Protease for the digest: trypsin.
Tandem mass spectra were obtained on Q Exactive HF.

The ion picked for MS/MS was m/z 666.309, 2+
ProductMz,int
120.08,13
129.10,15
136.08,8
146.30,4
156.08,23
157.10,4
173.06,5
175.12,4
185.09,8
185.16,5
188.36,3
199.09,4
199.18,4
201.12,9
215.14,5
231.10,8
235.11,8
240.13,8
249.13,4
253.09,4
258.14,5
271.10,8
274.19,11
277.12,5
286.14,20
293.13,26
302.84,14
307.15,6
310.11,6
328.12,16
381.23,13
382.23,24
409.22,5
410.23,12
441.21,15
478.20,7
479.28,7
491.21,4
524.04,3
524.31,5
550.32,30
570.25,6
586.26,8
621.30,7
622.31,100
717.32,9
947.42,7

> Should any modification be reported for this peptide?
No, none.

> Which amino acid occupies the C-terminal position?
Histidine, i.e. H.

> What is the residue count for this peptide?
Length: 12 residues.

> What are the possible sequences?
1. GDLVTEFEIGDH - 99%

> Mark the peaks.
156.08,y1
286.14,b3
328.12,y3
441.21,y4
120.08,imm(F)
717.32,y6
271.10,y2
947.42,y8
570.25,y5
310.11,y3-H2O
173.06,b2
258.14,a3
253.09,y2-H2O

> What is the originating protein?
alcohol dehydrogenase (ALT_2781, A0AAN5YWL2, Aspergillus lentulus), residues 80 to 91 (other genes whose proteins hold it: 2).

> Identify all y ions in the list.
y1, y2, y3, y4, y5, y6 and y8.